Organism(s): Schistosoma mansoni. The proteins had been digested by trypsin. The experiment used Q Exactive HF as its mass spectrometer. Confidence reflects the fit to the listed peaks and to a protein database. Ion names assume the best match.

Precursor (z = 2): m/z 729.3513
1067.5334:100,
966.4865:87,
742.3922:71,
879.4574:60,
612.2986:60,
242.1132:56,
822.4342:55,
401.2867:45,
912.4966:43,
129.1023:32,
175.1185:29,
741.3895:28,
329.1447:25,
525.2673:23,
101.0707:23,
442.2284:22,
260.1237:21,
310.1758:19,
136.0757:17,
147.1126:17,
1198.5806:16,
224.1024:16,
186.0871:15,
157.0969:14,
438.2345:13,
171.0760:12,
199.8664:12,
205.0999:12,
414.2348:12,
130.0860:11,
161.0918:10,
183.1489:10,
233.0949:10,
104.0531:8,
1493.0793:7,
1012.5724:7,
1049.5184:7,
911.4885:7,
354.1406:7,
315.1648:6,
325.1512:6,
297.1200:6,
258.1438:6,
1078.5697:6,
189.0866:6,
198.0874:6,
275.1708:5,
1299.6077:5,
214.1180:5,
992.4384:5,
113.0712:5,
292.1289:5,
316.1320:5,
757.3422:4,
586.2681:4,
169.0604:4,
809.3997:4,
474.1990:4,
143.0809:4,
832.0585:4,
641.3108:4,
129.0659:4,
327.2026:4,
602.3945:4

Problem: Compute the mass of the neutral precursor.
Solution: By the relation M = (m/z − 1.00728) × 2, M is 1456.688 Da.

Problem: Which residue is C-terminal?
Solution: Lysine (K).

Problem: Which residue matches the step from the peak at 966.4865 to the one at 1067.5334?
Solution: Observed difference: 101.0469. Matching residue: threonine (T). Residue mass: 101.0477.

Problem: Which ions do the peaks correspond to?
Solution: imm(Q) (101.07), imm(M) (104.05), y1-H2O (129.10), y1-NH3 (130.09), imm(Y) (136.08), y1 (147.11), int ST-CO (161.09), int ST-H2O (171.08), int ST (189.09), int TM-CO (205.10), int TM (233.09), b3-H2O (242.11), y2-NH3 (258.14), b3 (260.12), y2 (275.17), int YQ (292.13), y3 (438.23), b5-H2O (474.20), y4 (525.27), y5 (612.30), y12-H2O^2+ (641.31), y7 (822.43), y8 (879.46), y9 (966.49), y10-H2O (1049.52), y10 (1067.53), y11 (1198.58)

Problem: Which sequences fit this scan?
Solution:
1) ASTMTSGPISSYQK 0.99